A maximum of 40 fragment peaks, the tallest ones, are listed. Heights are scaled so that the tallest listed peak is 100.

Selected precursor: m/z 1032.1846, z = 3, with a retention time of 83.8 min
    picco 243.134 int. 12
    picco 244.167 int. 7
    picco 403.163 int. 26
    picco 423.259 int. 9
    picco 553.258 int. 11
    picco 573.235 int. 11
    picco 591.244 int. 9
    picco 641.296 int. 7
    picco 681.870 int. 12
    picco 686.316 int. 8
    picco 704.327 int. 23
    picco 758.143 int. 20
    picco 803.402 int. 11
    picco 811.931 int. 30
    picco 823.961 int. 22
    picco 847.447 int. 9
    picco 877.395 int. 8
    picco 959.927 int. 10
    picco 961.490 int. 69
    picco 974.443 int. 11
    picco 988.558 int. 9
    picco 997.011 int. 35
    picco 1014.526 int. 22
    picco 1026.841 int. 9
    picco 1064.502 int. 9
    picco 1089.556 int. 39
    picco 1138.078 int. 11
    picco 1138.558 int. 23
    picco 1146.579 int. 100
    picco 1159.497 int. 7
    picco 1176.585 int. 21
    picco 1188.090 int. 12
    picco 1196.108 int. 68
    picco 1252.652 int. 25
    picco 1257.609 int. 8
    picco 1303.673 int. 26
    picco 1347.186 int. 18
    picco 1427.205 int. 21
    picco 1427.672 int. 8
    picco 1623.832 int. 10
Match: LEC[Carbamidomethyl]STLVNGQAPMAPLHVLTQNGAESSAAK
P(correct): 90%
Competing matches: none close
Elemental formula: C130H216N38O45S2 | Calculated mass: 3093.5223 Da | Precursor mass error: +3.1 ppm | Bond coverage: 12 of 29 | Organism: Homo sapiens | Precursor neutral mass: 3093.532 Da | Residues whose order the peaks leave open: L1-E2, S4-T5, G9-Q10, P12-M13, P15-V18, L19-N22, G23-K30
Assignments:
| m/z | ion |
|---|---|
| 243.134 | b2 |
| 403.163 | b3 |
| 573.235 | b5-18 |
| 591.244 | b5 |
| 686.316 | b6-18 |
| 704.327 | b6 |
| 803.402 | b7 |
| 811.931 | y16^2+ |
| 847.447 | y17^2+ |
| 961.490 | y19^2+ |
| 997.011 | y20^2+ |
| 1089.556 | y22^2+ |
| 1138.078 | y23-17^2+ |
| 1146.579 | y23^2+ |
| 1176.585 | y12 |
| 1188.090 | b22^2+ |
| 1196.108 | y24^2+ |
| 1252.652 | y25^2+ |

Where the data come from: Sample from Homo sapiens. Recorded for this sample: strain: U2OS; treatment: hydroxyurea; time: 2 h; extract: His10-SUMO-2 conjugate purification (denaturing). Proteins were digested with trypsin. Fragmentation used: HCD.